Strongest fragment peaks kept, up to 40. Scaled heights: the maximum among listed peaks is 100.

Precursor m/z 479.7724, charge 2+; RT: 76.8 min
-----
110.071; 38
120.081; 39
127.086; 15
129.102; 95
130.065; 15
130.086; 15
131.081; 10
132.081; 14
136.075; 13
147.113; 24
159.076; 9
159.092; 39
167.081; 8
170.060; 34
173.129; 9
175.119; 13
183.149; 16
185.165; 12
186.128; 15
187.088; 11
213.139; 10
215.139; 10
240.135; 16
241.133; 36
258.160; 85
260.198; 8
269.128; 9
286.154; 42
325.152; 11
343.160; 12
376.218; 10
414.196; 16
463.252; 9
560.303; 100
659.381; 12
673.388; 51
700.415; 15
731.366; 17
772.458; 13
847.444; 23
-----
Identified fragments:
147.113,y1 +K
376.218,y4 +SAA
463.252,y5 +S
560.303,y6 +P
673.388,y7 +I
772.458,y8 +V
286.154,b2 +WV
129.102,y1-18
130.086,y1-17
258.160,a2
131.081,SA-28 internal
159.076,SA internal
343.160,PSSA internal
414.196,PSSAA internal
159.092,immonium W
Proposed peptide: WVIPSSAAK [99%]
Precursor error: +2.0 ppm; Matched intensity: 56%; Backbone bonds with an ion: 6 of 8; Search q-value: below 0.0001; Order not fixed by the main ion series: S6-A8

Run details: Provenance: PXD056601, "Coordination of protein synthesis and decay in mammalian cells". This one is from Mus musculus. Digestion enzyme: trypsin. How were the spectra acquired? On Orbitrap Exploris 480, using HCD.